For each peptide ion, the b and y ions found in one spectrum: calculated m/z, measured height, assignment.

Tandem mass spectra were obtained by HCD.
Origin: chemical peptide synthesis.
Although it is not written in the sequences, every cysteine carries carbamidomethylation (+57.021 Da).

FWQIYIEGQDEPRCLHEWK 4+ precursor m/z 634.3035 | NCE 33
147.113 35 y1+
333.192 40 y2+
334.155 52 b2+
462.214 66 b3+
563.285 23 y8++
575.298 30 b4+
599.294 6 y4+
627.806 23 y9++
712.378 4 y5+
738.361 20 b5+
749.349 4 y11++
777.860 86 y12++
842.381 100 y13++
898.923 45 y14++
980.455 24 y15++
1036.986 4 b16++
1036.997 4 y16++
1125.562 10 y8+

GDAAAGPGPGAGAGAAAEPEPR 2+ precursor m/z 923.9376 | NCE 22
175.119 1 y1+
244.093 5 b3+
272.172 15 y2+
315.130 7 b4+
386.167 14 b5+
401.214 1 y3+
443.188 15 b6+
498.267 41 y4+
540.241 2 b7+
597.263 12 b8+
625.810 4 y14++
627.310 12 y5+
654.321 1 y15++
694.315 1 b9+
698.347 8 y6+
702.847 99 y16++
731.358 100 y17++
751.337 3 b10+
766.876 38 y18++
769.384 9 y7+
802.395 10 y19++
822.374 12 b11+
837.913 7 y20++
840.421 3 y8+
879.396 3 b12+
897.442 12 y9+
950.433 7 b13+
968.480 4 y10+
1007.454 1 b14+
1025.501 19 y11+
1078.491 4 b15+
1096.538 4 y12+
1149.528 3 b16+
1153.560 2 y13+
1220.565 5 b17+
1250.612 15 y14+
1307.634 3 y15+
1349.608 13 b18+
1404.687 17 y16+
1446.661 1 b19+
1461.708 12 y17+
1532.745 3 y18+
1575.703 3 b20+

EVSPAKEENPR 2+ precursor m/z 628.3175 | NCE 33
229.118 8 b2+
272.172 11 y2+
386.215 11 y3+
386.701 9 y6++
470.746 100 y8++
514.262 81 y9++
515.257 10 y4+
644.300 27 y5+
772.395 18 y6+
843.432 20 y7+
940.485 50 y8+
1027.517 25 y9+

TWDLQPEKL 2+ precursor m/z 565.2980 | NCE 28
132.102 2 y1+
260.197 20 y2+
288.134 49 b2+
389.239 3 y3+
403.161 39 b3+
486.292 82 y4+
514.774 5 y8++
516.245 9 b4+
614.351 7 y5+
644.304 8 b5+
727.435 17 y6+
842.462 100 y7+
870.399 2 b7+
1028.541 6 y8+